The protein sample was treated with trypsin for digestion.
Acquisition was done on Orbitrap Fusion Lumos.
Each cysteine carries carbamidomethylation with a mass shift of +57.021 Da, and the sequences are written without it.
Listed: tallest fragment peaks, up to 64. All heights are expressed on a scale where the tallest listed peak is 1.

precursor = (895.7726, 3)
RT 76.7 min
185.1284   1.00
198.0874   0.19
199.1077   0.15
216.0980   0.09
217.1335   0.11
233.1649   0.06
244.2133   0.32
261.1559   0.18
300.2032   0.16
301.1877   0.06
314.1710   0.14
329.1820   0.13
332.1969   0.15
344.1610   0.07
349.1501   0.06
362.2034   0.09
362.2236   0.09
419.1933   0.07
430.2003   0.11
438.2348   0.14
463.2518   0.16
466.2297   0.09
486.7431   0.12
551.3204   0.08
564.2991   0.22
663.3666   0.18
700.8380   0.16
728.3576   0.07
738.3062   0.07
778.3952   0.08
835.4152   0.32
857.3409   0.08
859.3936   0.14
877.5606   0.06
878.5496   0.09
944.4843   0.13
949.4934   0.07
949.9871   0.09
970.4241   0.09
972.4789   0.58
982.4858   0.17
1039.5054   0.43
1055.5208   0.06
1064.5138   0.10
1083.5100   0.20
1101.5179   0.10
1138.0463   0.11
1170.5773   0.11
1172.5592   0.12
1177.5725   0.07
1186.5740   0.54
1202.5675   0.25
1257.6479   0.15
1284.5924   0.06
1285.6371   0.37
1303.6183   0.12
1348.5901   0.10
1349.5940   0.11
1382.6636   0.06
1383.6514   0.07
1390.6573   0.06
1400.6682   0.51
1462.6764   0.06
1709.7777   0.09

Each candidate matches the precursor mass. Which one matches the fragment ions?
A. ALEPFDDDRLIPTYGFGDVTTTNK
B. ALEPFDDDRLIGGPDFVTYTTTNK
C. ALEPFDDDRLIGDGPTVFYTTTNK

Chosen: A (ALEPFDDDRLIPTYGFGDVTTTNK).

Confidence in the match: near certain, 99%
Identified fragments: 261.1559 [y2]; 362.2034 [y3]; 463.2518 [y4]; 564.2991 [y5]; 663.3666 [y6]; 778.3952 [y7]; 835.4152 [y8]; 982.4858 [y9]; 1039.5054 [y10]; 1202.5675 [y11]; 1303.6183 [y12]; 1400.6682 [y13]; 700.8380 [y13^2]; 949.4934 [y17^2]; 1064.5138 [y19^2]; 1138.0463 [y20^2]; 1186.5740 [y21^2]; 185.1284 [b2]; 314.1710 [b3]; 1172.5592 [b10]; 1285.6371 [b11]; 1382.6636 [y13-H2O]; 1383.6514 [y13-NH3]; 1177.5725 [y21-H2O^2]; 1257.6479 [a11]; 198.0874 [internal TN-H2O]; 199.1077 [internal PT]; 216.0980 [internal TN]; 419.1933 [internal PTYG]; 949.9871 [y17^2 M+1]